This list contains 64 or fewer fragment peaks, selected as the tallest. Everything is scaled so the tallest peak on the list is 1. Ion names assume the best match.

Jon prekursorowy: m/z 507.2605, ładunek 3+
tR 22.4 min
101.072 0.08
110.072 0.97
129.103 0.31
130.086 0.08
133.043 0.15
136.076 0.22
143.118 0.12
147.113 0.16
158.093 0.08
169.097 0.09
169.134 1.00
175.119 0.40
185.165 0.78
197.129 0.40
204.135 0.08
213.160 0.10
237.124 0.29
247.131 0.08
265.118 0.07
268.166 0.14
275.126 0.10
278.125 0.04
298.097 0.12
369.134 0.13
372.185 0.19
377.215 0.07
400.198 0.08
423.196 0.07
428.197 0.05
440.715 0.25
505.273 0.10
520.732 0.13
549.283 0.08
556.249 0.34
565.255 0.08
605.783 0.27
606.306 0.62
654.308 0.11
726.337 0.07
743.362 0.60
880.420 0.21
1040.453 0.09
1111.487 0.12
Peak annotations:
int VP-CO: 169.134
Imm-H: 110.072
a2: 185.165
y5: 606.306
y6: 743.362
int VP: 197.129
y1: 175.119
y9^2: 556.249
y10^2: 605.783
y7^2: 440.715
y7: 880.420
y6^2: 372.185
Imm-C(cam): 133.043
int PVA: 268.166
int AC(+57.02)H: 369.134
y8^2: 520.732
int C(+57.02)H: 298.097
y9: 1111.487
y11^2: 654.308
b2: 213.160
int HH: 275.126
y8: 1040.453
int HH-CO: 247.131
y4: 549.283
y1-NH3: 158.093
int PVAC(+57.02)H: 565.255
y6-NH3: 726.337
int PVAC(+57.02): 428.197
Proposed peptide: LVPVAC(+57.02)HHGC(+57.02)TLR
Probability correct: 99%
Molecular formula: C64H106N22O17S2
Theoretical neutral mass: 1518.7548 Da
Mass error: +3.2 ppm
Backbone bonds with an ion: 9 of 12
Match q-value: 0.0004
Residues the ladder does not order: L1-V2, C10-L12

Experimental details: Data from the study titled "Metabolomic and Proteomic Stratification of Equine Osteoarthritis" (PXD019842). Species sampled: Equus caballus. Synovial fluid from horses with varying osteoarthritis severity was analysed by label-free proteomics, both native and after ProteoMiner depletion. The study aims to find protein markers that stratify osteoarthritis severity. Experimental condition: material: synovial fluid; extract: native (no depletion). Protein digestion was performed with trypsin. Note that the instrument was Q Exactive.